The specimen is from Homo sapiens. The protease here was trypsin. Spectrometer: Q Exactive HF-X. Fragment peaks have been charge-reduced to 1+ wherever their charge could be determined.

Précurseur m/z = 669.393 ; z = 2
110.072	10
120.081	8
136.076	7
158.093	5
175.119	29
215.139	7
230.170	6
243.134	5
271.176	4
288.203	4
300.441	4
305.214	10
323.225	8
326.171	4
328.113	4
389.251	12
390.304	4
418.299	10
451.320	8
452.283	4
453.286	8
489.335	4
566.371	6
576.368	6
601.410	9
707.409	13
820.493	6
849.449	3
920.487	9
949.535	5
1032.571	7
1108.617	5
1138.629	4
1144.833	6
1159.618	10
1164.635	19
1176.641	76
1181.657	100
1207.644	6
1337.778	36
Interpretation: (+304.21)-LASMLETLR
Probability correct: 0.99
PTMs: a TMTpro tag on the N-terminus; Molecular formula: C52[13C]7H105N13[15N]2O17S; Calculated monoisotopic mass: 1336.7709 Da; Bonds covered: 8 of 8; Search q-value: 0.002; Protein: Caveolae-associated protein 3 (CAVIN3, Q969G5); Location: 32-40; Species: Homo sapiens; Neutral mass: 1336.771 Da; Order not shown by the fragments: none
Identified fragments: 1337.778: precursor | 175.119: y1 | 707.409: b4 | 389.251: y3 | 305.214: intact tag | 418.299: b1 | 920.487: y8 | 1032.571: b7-H2O | 820.493: b5 | 576.368: b3 | 949.535: b6 | 158.093: y1-NH3 | 288.203: y2 | 271.176: y2-NH3 | 489.335: b2 | 390.304: a1 | 849.449: y7